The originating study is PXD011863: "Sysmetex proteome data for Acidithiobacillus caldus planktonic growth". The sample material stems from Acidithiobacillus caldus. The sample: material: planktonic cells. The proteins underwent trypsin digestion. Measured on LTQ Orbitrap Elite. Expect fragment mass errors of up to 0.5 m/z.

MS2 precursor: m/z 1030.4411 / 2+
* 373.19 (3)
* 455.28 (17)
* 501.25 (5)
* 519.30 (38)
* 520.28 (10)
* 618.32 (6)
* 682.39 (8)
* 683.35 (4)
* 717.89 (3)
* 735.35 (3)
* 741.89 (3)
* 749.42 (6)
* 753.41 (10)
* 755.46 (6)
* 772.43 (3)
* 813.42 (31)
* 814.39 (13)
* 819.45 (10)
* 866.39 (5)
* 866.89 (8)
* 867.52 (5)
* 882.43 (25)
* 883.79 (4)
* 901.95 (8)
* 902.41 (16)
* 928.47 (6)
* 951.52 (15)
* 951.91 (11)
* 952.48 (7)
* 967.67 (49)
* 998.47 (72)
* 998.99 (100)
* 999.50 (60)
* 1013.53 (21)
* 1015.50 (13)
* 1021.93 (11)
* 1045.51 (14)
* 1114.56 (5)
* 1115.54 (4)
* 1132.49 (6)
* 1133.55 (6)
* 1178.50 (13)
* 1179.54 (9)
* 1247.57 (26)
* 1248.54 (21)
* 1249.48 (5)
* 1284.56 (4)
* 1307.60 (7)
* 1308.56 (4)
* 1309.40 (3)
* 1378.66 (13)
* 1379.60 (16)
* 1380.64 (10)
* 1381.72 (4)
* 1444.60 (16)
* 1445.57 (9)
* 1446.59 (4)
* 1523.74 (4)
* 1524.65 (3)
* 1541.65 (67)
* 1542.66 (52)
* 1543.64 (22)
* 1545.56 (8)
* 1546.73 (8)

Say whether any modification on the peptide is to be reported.
Yes, modified as follows: oxidation on M17.

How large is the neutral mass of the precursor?
2058.868 Da, found by subtracting 1.00728 from the m/z and multiplying the difference by 2.

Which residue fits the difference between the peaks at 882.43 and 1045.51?
gap=163.08; residue=tyrosine (Y); residue mass=163.06

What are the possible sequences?
SAVAGETHEYSDMYPGM[Oxidation]AK - 95%

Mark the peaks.
y5 519.30; y6 +Y 682.39; y7 +M 813.42; y8 +D 928.47; y9 +S 1015.50; y10 +Y 1178.50; y11 +E 1307.60; y12 +H 1444.60; y13 +T 1545.56; y15 2+ +GE 866.39; y16 2+ +A 901.95; y17 2+ +V 951.52; b8 753.41; b9 +E 882.43; b10 +Y 1045.51; b11 +S 1132.49; b12 +D 1247.57; b13 +M 1378.66; b14 +Y 1541.65; y5-H2O 501.25; y9-NH3 998.47; b8-H2O 735.35; b11-H2O 1114.56; b14-H2O 1523.74; y5 13C 520.28; y6 13C 683.35; y7 13C 814.39; y10 13C 1179.54; b12 13C 1248.54; y11 13C 1308.56; y12 13C 1445.57; b14 13C 1542.66; y13 13C 1546.73

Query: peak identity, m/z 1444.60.
The peak at m/z 1444.60 comes from y12, that is, the last 12 residues (HEYSDMYPGMAK), charge 1+.

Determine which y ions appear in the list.
y5, y6, y7, y8, y9, y10, y11, y12, y13, y15, y16 and y17.